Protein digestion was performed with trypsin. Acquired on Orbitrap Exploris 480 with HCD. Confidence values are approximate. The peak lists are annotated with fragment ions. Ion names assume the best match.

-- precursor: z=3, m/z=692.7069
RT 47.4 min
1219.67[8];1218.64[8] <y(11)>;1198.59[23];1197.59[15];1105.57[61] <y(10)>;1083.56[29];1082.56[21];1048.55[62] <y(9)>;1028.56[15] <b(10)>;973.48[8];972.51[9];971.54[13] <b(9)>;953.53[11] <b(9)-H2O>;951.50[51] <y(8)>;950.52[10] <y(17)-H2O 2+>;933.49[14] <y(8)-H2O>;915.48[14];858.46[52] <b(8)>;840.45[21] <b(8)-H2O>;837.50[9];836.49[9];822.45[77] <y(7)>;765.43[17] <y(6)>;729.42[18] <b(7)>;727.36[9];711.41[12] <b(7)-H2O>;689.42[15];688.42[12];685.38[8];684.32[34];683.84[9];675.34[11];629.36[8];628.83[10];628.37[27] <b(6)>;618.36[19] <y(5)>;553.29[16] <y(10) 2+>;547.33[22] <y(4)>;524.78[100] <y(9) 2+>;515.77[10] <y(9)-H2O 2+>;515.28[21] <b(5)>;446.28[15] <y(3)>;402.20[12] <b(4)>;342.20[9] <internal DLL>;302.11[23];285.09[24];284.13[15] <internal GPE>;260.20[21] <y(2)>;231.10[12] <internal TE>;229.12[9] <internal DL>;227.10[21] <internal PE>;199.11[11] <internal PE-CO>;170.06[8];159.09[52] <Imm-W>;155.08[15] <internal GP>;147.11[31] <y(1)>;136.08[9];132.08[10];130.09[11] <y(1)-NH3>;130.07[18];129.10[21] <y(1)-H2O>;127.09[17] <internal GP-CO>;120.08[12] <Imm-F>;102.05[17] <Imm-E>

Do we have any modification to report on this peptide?
No, none to report.

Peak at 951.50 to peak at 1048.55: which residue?
The residue matching the gap of 97.05 is proline (P), residue mass 97.05.

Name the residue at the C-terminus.
Lysine, written K.

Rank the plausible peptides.
GTKDLLTELGPEGFATWLK
Estimated confidence: very strong
Lower-ranked matches: -